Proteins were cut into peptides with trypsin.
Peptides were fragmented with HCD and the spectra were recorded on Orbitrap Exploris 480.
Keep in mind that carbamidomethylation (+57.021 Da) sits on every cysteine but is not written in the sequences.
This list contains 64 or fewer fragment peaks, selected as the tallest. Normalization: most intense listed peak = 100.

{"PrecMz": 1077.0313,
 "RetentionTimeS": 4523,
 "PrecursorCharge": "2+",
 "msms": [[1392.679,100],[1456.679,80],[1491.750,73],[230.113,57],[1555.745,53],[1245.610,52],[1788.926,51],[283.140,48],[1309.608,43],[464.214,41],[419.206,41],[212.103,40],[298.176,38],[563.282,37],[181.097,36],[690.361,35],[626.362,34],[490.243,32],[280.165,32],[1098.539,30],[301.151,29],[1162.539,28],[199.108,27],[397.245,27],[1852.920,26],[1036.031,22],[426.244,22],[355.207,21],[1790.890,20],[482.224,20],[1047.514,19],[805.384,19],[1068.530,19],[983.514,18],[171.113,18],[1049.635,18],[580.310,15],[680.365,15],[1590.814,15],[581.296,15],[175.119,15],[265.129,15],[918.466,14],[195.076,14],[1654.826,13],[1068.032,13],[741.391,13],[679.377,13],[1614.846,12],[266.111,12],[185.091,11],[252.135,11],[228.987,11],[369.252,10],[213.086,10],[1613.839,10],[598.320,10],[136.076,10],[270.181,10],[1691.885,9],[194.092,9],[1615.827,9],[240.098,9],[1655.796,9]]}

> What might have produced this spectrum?
1) QTAPTVVFFDEIDSIAPM(+15.99)R | 0.99

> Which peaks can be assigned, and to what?
y12-CH4SO+ = 1392.679, y12+ = 1456.679, y13-CH4SO+ = 1491.750, b2+ = 230.113, y13+ = 1555.745, y11-CH4SO+ = 1245.610, y16-CH4SO+ = 1788.926, b3-H2O+ = 283.140, y11+ = 1309.608, y3+ = 419.206, b2-H2O+ = 212.103, int. PTV = 298.176, int. PT-H2O = 181.097, y6+ = 690.361, y6-CH4SO+ = 626.362, y4+ = 490.243, int. PTV-H2O = 280.165, y10-CH4SO+ = 1098.539, b3+ = 301.151, y10+ = 1162.539, int. PT = 199.108, int. PTVV = 397.245, y16+ = 1852.920, y4-CH4SO+ = 426.244, y3-CH4SO+ = 355.207, b5-NH3+ = 482.224, y9+ = 1047.514, y7+ = 805.384, parent-H2O++ iso1 = 1068.530, y9-CH4SO+ = 983.514, int. PT-CO = 171.113, b6-H2O+ = 580.310, b7-NH3+ = 680.365, y14-CH4SO+ = 1590.814, b6-NH3+ = 581.296, y1+ = 175.119, y8+ = 918.466, y14+ = 1654.826, parent-H2O++ = 1068.032, y7-CH4SO+ = 741.391, b7-H2O+ = 679.377, b2-NH3+ = 213.086, b6+ = 598.320

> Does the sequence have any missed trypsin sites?
Missed cleavages: none.

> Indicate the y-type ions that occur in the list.
y1, y3, y4, y6, y7, y8, y9, y10, y11, y12, y13, y14 and y16.

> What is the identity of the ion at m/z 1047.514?
At m/z 1047.514 the ion is y9+, which denotes the last 9 residues (EIDSIAPMR), charge 1+.